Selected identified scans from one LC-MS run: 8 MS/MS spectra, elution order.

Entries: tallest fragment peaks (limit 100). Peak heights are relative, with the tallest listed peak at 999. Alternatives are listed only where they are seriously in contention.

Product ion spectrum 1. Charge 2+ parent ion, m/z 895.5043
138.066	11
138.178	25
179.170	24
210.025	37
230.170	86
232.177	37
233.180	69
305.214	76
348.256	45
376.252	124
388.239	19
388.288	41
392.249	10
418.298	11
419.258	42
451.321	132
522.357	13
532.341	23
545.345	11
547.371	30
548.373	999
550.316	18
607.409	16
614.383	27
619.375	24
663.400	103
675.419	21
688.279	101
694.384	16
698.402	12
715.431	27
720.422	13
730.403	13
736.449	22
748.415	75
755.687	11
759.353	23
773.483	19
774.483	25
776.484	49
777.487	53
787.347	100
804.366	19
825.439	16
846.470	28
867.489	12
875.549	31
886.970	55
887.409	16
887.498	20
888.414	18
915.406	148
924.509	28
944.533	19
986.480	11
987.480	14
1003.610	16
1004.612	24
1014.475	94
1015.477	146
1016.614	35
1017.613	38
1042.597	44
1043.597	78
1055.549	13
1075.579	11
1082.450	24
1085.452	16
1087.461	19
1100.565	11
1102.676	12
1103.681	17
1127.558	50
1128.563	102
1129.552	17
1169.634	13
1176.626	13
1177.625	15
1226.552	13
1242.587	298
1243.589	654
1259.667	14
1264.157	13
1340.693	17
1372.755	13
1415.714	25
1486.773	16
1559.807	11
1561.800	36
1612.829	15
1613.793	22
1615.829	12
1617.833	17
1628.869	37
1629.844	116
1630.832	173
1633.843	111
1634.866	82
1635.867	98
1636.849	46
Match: [+304.2071]-NLSEPVMTYK[+304.2071]
Probability: 90%
Cleavages seen: 8 of 9; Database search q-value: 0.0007
Matched peaks: 305.214: tag ion | 419.258: b1+ | 451.321: y1+ | 532.341: b2+ | 614.383: y2+ | 619.375: b3+ | 698.402: y3-NH3+ | 715.431: y3+ | 720.422: a4+ | 730.403: b4-H2O+ | 748.415: b4+ | 846.470: y4+ | 944.533: b6+ | 1042.597: y6+ | 1075.579: b7+ | 1176.626: b8+ | 1177.625: b8+ iso1

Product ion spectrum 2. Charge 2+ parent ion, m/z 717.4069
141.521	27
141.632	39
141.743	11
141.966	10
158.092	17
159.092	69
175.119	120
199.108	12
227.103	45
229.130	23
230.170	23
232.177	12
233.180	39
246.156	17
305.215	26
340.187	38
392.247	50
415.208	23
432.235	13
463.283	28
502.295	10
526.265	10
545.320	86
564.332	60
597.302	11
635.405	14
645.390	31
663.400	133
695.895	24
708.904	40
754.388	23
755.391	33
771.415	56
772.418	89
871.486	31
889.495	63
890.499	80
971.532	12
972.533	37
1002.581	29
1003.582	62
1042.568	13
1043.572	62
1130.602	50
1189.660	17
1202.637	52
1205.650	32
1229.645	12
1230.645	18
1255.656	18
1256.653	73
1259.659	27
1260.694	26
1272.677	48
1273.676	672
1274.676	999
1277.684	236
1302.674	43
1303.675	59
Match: [+304.2071]-SATVPELWAR
Probability: 99%
Cleavages seen: 8 of 9; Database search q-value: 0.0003
Matched peaks: 158.092: y1-NH3+ | 159.092: W immonium | 175.119: y1+ | 229.130: y2-NH3+ | 246.156: y2+ | 305.215: tag ion | 340.187: int(PEL) | 392.247: b1+ | 415.208: y3-NH3+ | 432.235: y3+ | 463.283: b2+ | 526.265: int(PELW) | 545.320: y4+ | 564.332: b3+ | 597.302: int(PELWA) | 635.405: a4+ | 645.390: b4-H2O+ | 663.400: b4+ | 754.388: y6-NH3+ | 771.415: y6+ | 871.486: b6-H2O+ | 889.495: b6+ | 971.532: y8+ | 1002.581: b7+ | 1042.568: y9+

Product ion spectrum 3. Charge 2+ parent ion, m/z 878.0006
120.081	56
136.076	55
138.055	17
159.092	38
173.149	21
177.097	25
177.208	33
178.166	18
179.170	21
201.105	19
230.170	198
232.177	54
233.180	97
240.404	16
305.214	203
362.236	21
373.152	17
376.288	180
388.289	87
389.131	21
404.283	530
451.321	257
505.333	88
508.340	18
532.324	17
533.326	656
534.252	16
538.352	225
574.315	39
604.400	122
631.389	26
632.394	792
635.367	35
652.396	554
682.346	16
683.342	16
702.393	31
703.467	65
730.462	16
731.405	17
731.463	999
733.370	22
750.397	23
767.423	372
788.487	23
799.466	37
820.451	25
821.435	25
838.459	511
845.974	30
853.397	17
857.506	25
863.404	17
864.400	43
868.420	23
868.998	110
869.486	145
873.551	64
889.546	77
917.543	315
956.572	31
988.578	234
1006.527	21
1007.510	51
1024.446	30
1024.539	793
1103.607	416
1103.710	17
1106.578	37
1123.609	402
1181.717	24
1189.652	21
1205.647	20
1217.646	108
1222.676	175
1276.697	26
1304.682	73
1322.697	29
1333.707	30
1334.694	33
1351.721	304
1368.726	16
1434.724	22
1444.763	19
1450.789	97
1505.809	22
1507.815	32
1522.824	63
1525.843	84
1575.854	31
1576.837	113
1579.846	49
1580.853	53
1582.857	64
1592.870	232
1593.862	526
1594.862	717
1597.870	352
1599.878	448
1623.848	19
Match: [+304.2071]-VEVVWADNSK[+304.2071]
Probability: 99%
Cleavages seen: 9 of 9; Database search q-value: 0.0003
Matched peaks: 159.092: W immonium | 305.214: tag ion | 373.152: int(WAD) | 376.288: a1+ | 404.283: b1+ | 451.321: y1+ | 505.333: a2+ | 533.326: b2+ | 538.352: y2+ | 604.400: a3+ | 632.394: b3+ | 635.367: y3-NH3+ | 652.396: y3+ | 703.467: a4+ | 731.463: b4+ | 750.397: y4-NH3+ | 767.423: y4+ | 820.451: y5-H2O+ | 821.435: y5-NH3+ | 838.459: y5+ | 868.998: prec-H2O++ | 869.486: prec-NH3++ | 889.546: a5+ | 917.543: b5+ | 988.578: b6+ | 1006.527: y6-H2O+ | 1007.510: y6-NH3+ | 1024.539: y6+ | 1103.607: b7+ | 1106.578: y7-NH3+ | 1123.609: y7+ | 1189.652: a8+ | 1205.647: y8-NH3+ | 1217.646: b8+ | 1222.676: y8+ | 1304.682: b9+ | 1333.707: y9-H2O+ | 1334.694: y9-NH3+ | 1351.721: y9+

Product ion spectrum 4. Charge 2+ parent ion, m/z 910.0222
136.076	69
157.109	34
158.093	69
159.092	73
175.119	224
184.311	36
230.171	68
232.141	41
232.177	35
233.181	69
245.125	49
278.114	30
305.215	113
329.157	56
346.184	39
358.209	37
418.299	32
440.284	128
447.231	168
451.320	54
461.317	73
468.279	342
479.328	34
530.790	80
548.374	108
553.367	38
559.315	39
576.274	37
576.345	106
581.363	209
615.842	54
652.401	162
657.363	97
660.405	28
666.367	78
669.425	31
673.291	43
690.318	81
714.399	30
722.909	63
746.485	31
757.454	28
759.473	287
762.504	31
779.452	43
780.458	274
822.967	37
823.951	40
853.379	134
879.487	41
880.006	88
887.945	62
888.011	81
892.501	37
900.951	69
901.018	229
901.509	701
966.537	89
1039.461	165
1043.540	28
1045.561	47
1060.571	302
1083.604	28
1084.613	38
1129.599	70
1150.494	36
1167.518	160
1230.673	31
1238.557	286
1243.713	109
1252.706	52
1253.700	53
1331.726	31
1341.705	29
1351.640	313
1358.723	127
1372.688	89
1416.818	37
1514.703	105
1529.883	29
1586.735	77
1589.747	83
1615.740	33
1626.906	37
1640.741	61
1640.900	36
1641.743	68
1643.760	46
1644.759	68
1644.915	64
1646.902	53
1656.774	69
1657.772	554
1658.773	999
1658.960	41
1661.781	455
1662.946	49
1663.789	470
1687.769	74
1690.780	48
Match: [+304.2071]-RDVVGNDVATILSR
Probability: 99%
Cleavages seen: 10 of 13; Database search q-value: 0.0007
Matched peaks: 157.109: y1-H2O+ | 158.093: y1-NH3+ | 175.119: y1+ | 245.125: y2-NH3+ | 305.215: tag ion | 358.209: y3-NH3+ | 461.317: b1+ | 530.790: b7++ | 559.315: b2-NH3+ | 576.345: b2+ | 615.842: b9++ | 657.363: b10-H2O++ | 660.405: y6+ | 666.367: b10++ | 714.399: b11-NH3++ | 722.909: b11++ | 757.454: b4-NH3+ | 759.473: y7+ | 779.452: b12++ | 822.967: b13++ | 901.018: prec-H2O++ | 901.509: prec-NH3++ | 1043.540: b7-NH3+ | 1045.561: y10+ | 1060.571: b7+ | 1230.673: b9+ | 1243.713: y12+ | 1331.726: b10+ | 1341.705: y13-NH3+ | 1358.723: y13+ | 1626.906: b13-H2O+ | 1644.915: b13+

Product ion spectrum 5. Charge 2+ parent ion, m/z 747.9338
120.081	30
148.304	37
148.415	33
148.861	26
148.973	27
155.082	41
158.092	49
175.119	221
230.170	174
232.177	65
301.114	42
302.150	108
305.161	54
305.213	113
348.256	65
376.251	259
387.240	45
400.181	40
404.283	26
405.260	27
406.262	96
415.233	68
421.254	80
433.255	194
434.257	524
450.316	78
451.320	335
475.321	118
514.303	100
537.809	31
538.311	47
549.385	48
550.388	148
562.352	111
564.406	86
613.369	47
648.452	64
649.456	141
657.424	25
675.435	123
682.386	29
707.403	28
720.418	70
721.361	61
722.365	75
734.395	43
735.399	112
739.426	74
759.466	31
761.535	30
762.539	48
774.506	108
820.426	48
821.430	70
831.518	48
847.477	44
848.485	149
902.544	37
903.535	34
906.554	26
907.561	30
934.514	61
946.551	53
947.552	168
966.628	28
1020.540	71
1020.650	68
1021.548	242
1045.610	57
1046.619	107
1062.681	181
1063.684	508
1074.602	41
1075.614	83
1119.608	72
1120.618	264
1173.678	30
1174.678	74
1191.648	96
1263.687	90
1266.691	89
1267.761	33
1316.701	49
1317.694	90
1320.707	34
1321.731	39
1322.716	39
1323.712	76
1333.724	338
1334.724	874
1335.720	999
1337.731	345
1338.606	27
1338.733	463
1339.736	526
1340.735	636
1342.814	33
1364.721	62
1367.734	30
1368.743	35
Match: [+304.2071]-AVSIVGNEVFR
Probability: 90%
Cleavages seen: 9 of 10; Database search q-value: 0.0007
Matched peaks: 120.081: F immonium | 158.092: y1-NH3+ | 175.119: y1+ | 305.161: y2-NH3+ | 305.213: tag ion | 348.256: a1+ | 376.251: b1+ | 421.254: y3+ | 475.321: b2+ | 562.352: b3+ | 657.424: b4-H2O+ | 675.435: b4+ | 721.361: y6+ | 739.426: prec-NH3++ | 774.506: b5+ | 820.426: y7+ | 831.518: b6+ | 1020.540: y9+ | 1046.619: a8+ | 1074.602: b8+ | 1119.608: y10+ | 1173.678: b9+

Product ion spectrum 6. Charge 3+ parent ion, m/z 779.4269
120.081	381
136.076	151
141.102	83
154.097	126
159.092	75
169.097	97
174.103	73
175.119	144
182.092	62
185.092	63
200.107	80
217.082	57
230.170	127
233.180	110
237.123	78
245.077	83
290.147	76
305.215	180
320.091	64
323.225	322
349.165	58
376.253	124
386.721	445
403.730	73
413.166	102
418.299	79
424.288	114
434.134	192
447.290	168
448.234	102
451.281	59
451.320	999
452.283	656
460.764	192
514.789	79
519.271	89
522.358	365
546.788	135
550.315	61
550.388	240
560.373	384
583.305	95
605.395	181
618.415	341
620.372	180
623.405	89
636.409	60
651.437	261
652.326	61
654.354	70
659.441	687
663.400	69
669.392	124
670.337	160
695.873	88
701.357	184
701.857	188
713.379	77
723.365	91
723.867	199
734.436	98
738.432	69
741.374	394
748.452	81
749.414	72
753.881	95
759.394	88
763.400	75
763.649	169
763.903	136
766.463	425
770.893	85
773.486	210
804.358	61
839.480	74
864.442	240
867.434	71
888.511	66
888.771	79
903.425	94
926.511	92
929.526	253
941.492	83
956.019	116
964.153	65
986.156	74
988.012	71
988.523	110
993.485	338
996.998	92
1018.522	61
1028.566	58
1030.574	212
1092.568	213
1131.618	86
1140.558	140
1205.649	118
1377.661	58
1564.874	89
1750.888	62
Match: [+304.2071]-AALVNM[+15.9949]GDLTTYDTVK[+304.2071]
Probability: 99%
Cleavages seen: 13 of 15; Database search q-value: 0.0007
Matched peaks: 136.076: Y immonium | 305.215: tag ion | 320.091: int(M[+15.9949]GD) | 376.253: b1+ | 434.134: int(NM[+15.9949]GD) | 447.290: b2+ | 451.320: y1+ | 550.388: y2+ | 560.373: b3+ | 651.437: y3+ | 659.441: b4+ | 748.452: y4-H2O+ | 766.463: y4+ | 773.486: b5+ | 929.526: y5+ | 1028.566: b8-CH4SO+ | 1030.574: y6+ | 1092.568: b8+ | 1131.618: y7+ | 1205.649: b9+

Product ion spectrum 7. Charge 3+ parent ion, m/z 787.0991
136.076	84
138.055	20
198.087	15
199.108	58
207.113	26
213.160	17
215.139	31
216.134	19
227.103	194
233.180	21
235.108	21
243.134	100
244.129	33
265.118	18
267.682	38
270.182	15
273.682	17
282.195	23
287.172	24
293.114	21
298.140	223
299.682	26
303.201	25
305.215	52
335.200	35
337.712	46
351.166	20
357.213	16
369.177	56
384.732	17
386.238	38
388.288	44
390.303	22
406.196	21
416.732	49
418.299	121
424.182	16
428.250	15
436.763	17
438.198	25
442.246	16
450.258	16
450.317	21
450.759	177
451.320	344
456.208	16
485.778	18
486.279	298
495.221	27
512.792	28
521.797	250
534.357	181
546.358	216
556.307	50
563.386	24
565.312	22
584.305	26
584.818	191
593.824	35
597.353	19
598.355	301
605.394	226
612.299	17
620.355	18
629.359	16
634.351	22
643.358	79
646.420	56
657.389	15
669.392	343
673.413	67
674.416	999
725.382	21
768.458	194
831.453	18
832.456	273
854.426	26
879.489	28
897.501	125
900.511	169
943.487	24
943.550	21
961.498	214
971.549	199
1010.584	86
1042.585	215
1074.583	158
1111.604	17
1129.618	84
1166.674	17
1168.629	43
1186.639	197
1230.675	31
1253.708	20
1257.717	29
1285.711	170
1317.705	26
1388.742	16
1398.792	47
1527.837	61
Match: [+304.2071]-LQQPEAASGVLEYAM[+15.9949]K[+304.2071]
Probability: 99%
Cleavages seen: 14 of 15; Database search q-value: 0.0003
Matched peaks: 136.076: Y immonium | 199.108: int(PE-CO) | 207.113: int(YA-CO) | 213.160: int(VL) | 215.139: int(LE-CO) | 227.103: int(PE) | 235.108: int(YA) | 243.134: int(LE) | 244.129: int(SGV) | 265.118: int(EY-CO) | 267.682: y2-CH4SO++ | 270.182: int(GVL) | 293.114: int(EY) | 298.140: int(PEA) | 299.682: y2++ | 303.201: y3-CH4SO++ | 305.215: tag ion | 335.200: y3++ | 357.213: int(SGVL) | 369.177: int(PEAA) | 384.732: y4-CH4SO++ | 390.303: a1+ | 406.196: int(LEY) | 416.732: y4++ | 418.299: b1+ | 451.320: y1+ | 456.208: int(PEAAS) | 534.357: y2-CH4SO+ | 546.358: b2+ | 598.355: y2+ | 605.394: y3-CH4SO+ | 646.420: a3+ | 657.389: b3-NH3+ | 669.392: y3+ | 674.416: b3+ | 768.458: y4-CH4SO+ | 832.456: y4+ | 897.501: y5-CH4SO+ | 900.511: b5+ | 943.487: y5-H2O+ | 943.550: a6+ | 961.498: y5+ | 971.549: b6+ | 1010.584: y6-CH4SO+ | 1042.585: b7+ | 1074.583: y6+ | 1111.604: b8-H2O+ | 1129.618: b8+ | 1166.674: y8-CH4SO+ | 1168.629: b9-H2O+ | 1186.639: b9+ | 1230.675: y8+ | 1253.708: y9-CH4SO+ | 1257.717: a10+ | 1285.711: b10+ | 1317.705: y9+ | 1388.742: y10+ | 1398.792: b11+ | 1527.837: b12+

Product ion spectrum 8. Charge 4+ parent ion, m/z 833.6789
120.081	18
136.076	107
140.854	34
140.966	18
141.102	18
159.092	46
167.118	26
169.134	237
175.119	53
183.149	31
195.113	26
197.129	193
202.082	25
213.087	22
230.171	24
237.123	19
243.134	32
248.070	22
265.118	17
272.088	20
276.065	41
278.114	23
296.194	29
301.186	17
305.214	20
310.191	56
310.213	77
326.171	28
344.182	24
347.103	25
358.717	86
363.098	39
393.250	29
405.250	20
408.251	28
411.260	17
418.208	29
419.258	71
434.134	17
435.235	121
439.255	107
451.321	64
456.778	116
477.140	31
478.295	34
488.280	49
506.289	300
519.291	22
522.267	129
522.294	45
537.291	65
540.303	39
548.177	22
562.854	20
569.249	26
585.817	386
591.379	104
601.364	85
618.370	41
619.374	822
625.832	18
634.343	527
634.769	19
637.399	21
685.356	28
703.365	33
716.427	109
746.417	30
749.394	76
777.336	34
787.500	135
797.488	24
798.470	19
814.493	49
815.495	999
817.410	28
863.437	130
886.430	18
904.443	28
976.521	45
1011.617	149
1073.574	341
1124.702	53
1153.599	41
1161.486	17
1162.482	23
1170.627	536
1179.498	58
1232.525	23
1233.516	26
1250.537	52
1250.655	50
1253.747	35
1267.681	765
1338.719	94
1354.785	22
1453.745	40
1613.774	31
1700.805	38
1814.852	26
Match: [+304.2071]-NSLPVPVLETYNSC[+57.0215]DAPPPLNNLSPYR
Probability: 99%
Cleavages seen: 23 of 26; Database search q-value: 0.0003
Matched peaks: 136.076: Y immonium | 167.118: int(PP-CO) | 169.134: int(PV-CO) | 175.119: y1+ | 195.113: int(PP) | 197.129: int(PV) | 202.082: int(NS) | 237.123: int(TY-CO) | 243.134: int(LE) | 248.070: int(SC[+57.0215]) | 265.118: int(TY) | 276.065: int(C[+57.0215]D) | 278.114: int(YN) | 305.214: tag ion | 310.213: int(LPV) | 326.171: int(LET-H2O) | 344.182: int(LET) | 347.103: int(C[+57.0215]DA) | 363.098: int(SC[+57.0215]D) | 393.250: int(PVPV) | 405.250: int(PPPL) | 418.208: y3-NH3+ | 419.258: b1+ | 434.134: int(SC[+57.0215]DA) | 435.235: y3+ | 439.255: int(PVLE) | 477.140: int(NSC[+57.0215]D) | 478.295: a2+ | 488.280: b2-H2O+ | 506.289: b2+ | 519.291: int(PPPLN) | 522.267: y4+ | 537.291: y9++ | 540.303: int(PVLET) | 585.817: y10++ | 591.379: a3+ | 601.364: b3-H2O+ | 619.374: b3+ | 625.832: y11-NH3++ | 634.343: y11++ | 703.365: int(PVLETY) | 716.427: b4+ | 749.394: y6+ | 787.500: a5+ | 797.488: b5-H2O+ | 798.470: b5-NH3+ | 815.495: b5+ | 863.437: y7+ | 976.521: y8+ | 1011.617: b7+ | 1073.574: y9+ | 1124.702: b8+ | 1153.599: y10-NH3+ | 1170.627: y10+ | 1250.655: y11-NH3+ | 1253.747: b9+ | 1267.681: y11+ | 1338.719: y12+ | 1354.785: b10+ | 1453.745: y13+ | 1613.774: y14+ | 1700.805: y15+ | 1814.852: y16+

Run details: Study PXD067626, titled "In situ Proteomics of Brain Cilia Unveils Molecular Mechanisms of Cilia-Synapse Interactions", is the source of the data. Taxonomy: Mus musculus. Recorded for this sample: extract: streptavidin-enriched biotinylated proteins; fraction: fraction 7. Proteolysis: trypsin. Fragmentation method: HCD.